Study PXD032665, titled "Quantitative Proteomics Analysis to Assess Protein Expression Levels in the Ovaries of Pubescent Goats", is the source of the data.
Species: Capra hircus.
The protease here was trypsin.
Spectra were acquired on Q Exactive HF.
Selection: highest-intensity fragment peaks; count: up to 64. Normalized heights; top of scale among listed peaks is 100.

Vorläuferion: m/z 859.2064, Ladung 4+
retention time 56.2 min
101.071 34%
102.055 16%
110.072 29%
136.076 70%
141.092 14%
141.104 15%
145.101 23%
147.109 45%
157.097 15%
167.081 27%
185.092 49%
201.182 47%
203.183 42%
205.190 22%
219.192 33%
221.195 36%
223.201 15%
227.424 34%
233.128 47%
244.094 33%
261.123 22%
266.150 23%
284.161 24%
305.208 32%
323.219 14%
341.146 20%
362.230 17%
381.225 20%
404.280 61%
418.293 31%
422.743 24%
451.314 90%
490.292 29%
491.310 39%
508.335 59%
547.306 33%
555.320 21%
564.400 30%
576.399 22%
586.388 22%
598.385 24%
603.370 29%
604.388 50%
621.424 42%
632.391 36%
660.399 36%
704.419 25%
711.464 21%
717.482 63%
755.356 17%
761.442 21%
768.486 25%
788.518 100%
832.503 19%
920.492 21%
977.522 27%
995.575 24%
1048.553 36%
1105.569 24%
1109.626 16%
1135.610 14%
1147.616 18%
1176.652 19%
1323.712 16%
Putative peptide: (itraq8)-GQLTTDQVFPYPSVLNED(cam)QTQFLK(itraq8) (20%) or (itraq8)-GQLTTDQVFPYPSVLNE(cam)DQTQFLK(itraq8) (15%)
Localization is not certain.
Peak labels, assuming the first:
101.071 34% "Imm-Q"
102.055 16% "Imm-E"
110.072 29% "unassigned"
136.076 70% "Imm-Y"
141.092 14% "unassigned"
141.104 15% "unassigned"
145.101 23% "unassigned"
147.109 45% "unassigned"
157.097 15% "unassigned"
167.081 27% "unassigned"
185.092 49% "unassigned"
201.182 47% "unassigned"
203.183 42% "unassigned"
205.190 22% "unassigned"
219.192 33% "unassigned"
221.195 36% "unassigned"
223.201 15% "unassigned"
227.424 34% "unassigned"
233.128 47% "unassigned"
244.094 33% "unassigned"
261.123 22% "unassigned"
266.150 23% "unassigned"
284.161 24% "unassigned"
305.208 32% "cleaved tag"
323.219 14% "unassigned"
341.146 20% "unassigned"
362.230 17% "b1+"
381.225 20% "unassigned"
404.280 61% "unassigned"
418.293 31% "unassigned"
422.743 24% "unassigned"
451.314 90% "y1+"
490.292 29% "b2+"
491.310 39% "unassigned"
508.335 59% "unassigned"
547.306 33% "unassigned"
555.320 21% "unassigned"
564.400 30% "y2+"
576.399 22% "unassigned"
586.388 22% "unassigned"
598.385 24% "unassigned"
603.370 29% "b3+"
604.388 50% "unassigned"
621.424 42% "unassigned"
632.391 36% "unassigned"
660.399 36% "unassigned"
704.419 25% "b4+"
711.464 21% "y3+"
717.482 63% "unassigned"
755.356 17% "unassigned"
761.442 21% "unassigned"
768.486 25% "unassigned"
788.518 100% "unassigned"
832.503 19% "unassigned"
920.492 21% "b6+"
977.522 27% "unassigned"
995.575 24% "unassigned"
1048.553 36% "b7+"
1105.569 24% "unassigned"
1109.626 16% "unassigned"
1135.610 14% "unassigned"
1147.616 18% "b8+"
1176.652 19% "unassigned"
1323.712 16% "unassigned"